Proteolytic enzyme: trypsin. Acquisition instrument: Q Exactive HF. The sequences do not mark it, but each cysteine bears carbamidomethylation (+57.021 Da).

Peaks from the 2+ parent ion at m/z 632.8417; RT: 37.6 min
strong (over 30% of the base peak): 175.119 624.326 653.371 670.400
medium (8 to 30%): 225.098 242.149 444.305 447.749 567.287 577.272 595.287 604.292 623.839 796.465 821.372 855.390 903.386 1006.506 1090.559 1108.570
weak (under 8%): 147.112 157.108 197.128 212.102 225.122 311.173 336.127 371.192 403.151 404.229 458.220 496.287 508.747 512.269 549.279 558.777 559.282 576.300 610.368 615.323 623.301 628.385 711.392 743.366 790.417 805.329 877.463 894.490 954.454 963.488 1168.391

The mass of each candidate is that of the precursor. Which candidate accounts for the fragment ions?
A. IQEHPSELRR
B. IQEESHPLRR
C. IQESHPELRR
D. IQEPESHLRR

Choice C, IQESHPELRR. Counting the matched b and y ions gives 10 for A, 10 for B, 14 for C and 10 for D.

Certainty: 99%
Interpreted peaks:
mz,ion
157.108,y1-H2O
175.119,y1
225.098,int. SH
225.122,b2-NH3
242.149,b2
371.192,b3
404.229,y6^2+
444.305,y3
447.749,y7^2+
458.220,b4
496.287,int. PELR
512.269,y8^2+
567.287,y9-H2O^2+
576.300,y9^2+
577.272,b5-H2O
595.287,b5
623.839,p-H2O^2+
624.326,p-NH3^2+
653.371,y5-NH3
670.400,y5
821.372,b7
877.463,y7-NH3
894.490,y7
1006.506,y8-NH3
1090.559,b9